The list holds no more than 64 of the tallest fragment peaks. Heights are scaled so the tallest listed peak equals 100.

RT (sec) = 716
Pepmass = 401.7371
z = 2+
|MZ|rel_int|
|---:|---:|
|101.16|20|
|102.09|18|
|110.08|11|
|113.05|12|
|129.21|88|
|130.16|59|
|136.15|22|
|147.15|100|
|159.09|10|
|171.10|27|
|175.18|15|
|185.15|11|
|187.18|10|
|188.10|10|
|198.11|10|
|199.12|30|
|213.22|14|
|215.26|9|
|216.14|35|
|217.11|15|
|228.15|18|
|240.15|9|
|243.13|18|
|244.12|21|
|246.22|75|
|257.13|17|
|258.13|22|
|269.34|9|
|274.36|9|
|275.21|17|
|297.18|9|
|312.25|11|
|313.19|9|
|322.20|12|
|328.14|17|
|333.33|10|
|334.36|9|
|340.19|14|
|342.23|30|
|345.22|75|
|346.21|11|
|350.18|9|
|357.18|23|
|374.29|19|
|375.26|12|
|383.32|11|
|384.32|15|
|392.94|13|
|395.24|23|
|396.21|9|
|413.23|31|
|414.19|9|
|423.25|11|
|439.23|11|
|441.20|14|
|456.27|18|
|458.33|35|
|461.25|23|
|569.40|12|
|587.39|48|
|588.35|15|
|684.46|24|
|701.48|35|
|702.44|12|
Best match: TNEIVVK
Assignment confidence: 99%
Chemical formula: C35H63N9O12 | Calculated monoisotopic mass: 801.4596 Da | Precursor error: +0.0 ppm | Intensity explained: 46% | Backbone bonds with an ion: 5 of 6 | Protein match: Flagellar protein FlaG protein (Ccel_0104, B8I4D8) | Protein positions: 85-91 | Order taken from the database: I4-V5
Explained peaks: 147.15 y1, 246.22 y2, 458.33 y4, 587.39 y5, 701.48 y6, 216.14 b2, 129.21 y1-18, 569.40 y5-18, 684.46 y6-17, 198.11 b2-18, 199.12 b2-17, 328.14 b3-17, 441.20 b4-17, 345.22 y3 or b3, 392.94 precursor-18^2+, 588.35 y5 M+1, 702.44 y6 M+1

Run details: Cell pellets lysed in SDS/DTT buffer at 60 °C, TCA/acetone precipitation, filter-aided sample preparation with Trypsin/LysC digestion; 2D-LC-MS/MS, label-free, on an Orbitrap instrument. The sample: organism: Ruminiclostridium cellulolyticum + Desulfovibrio vulgaris + Methanospirillum hungatei + Methanosaeta concilii; strain: H10 + Hildenborough + JF-1 + GP6; material: cells (quad-culture cell pellet); medium: modified VM medium with 10 g/L cellulose. The protein sample was treated with trypsin for digestion. Spectra were acquired by HCD fragmentation; the instrument was LTQ Orbitrap Elite. Fragment m/z values are accurate only to about 0.5.